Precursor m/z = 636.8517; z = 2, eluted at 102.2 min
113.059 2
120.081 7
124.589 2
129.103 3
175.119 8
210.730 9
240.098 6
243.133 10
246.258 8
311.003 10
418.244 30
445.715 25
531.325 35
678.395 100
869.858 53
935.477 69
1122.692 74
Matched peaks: 175.119 [y1], 418.244 [y4], 531.325 [y5], 678.395 [y6], 243.133 [int. LE], 120.081 [imm. F]
Best candidate: [Gln->pyro-Glu]-QLLEQFITAAR [confident, 99%]
Mods: cyclisation to pyroglutamate on the N-terminus
Mass error: +1.1 ppm
Matched intensity: 42%
Bonds covered: 4 of 10
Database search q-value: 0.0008
Source protein: [phosphatase 2A protein]-leucine-carboxy methyltransferase (CHLRE_04g229350v5, A0A2K3DUV7)
Residues: 64-74
Organism: Chlamydomonas reinhardtii

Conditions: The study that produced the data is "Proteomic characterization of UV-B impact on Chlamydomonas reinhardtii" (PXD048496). Taxonomy: Chlamydomonas reinhardtii. Sample details: material: cells, membrane-enriched pellet; treatment: UV-B; time: 16 h; medium: High Salt Medium. Proteins were proteolysed with trypsin. The mass spectrometer used for acquisition was Q Exactive HF.